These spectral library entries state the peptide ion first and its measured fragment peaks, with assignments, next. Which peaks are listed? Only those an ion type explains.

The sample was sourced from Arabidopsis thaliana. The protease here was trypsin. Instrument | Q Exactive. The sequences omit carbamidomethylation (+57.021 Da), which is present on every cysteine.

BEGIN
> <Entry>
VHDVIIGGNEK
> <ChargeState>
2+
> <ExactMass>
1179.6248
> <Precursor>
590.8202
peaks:
84.045/14 <imm(E-18)>
84.081/36 <imm(K-17)>
86.097/31 <imm(L/I)>
102.055/16 <imm(E)>
110.072/53 <imm(H)>
129.102/41 <y1-18>
147.113/22 <y1>
209.140/21 <a2>
237.134/100 <b2>
253.093/24 <internal HD>
328.187/21 <internal DVI>
352.161/48 <b3>
451.232/22 <b4>
504.240/49 <y5>
541.284/58 <y10^2>
617.326/27 <y6>
730.406/21 <y7>
829.470/32 <y8>
944.509/85 <y9>
END
Confidence: confident, 99%

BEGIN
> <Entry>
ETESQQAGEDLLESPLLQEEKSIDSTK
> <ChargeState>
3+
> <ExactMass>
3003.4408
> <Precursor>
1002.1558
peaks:
213.088/30 <b2-18>
216.098/28 <internal SQ>
335.196/22 <y3>
342.129/32 <b3-18>
429.163/22 <b4-18>
557.224/30 <b5-18>
650.335/32 <y6>
756.327/20 <b7-18>
787.928/31 <y14^2>
852.443/47 <y15^2>
908.989/51 <y16^2>
1023.031/27 <y18^2>
1036.521/25 <y9>
1087.553/26 <y19^2>
1116.052/100 <y20^2>
1151.589/84 <y21^2>
1164.570/28 <y10>
1207.105/67 <y22-17^2>
1215.619/26 <y22^2>
1277.642/30 <y11>
1487.783/91 <y13>
1574.841/40 <y14>
END
Confidence: confident, 99%

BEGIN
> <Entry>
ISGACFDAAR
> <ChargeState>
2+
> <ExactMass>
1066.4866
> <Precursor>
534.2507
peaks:
86.097/100 <imm(L/I)>
120.081/31 <imm(F)>
129.066/11 <internal GA>
133.043/7 <imm(C(cam))>
145.061/7 <internal SG>
158.093/7 <y1-17>
173.128/20 <a2>
175.120/15 <y1>
201.124/7 <b2>
216.099/12 <internal SGA>
240.134/6 <b3-18>
317.192/9 <y3>
432.220/9 <y4>
579.290/15 <y5>
739.316/21 <y6>
810.362/7 <y7>
867.378/32 <y8>
954.411/35 <y9>
END
Confidence: confident, 99%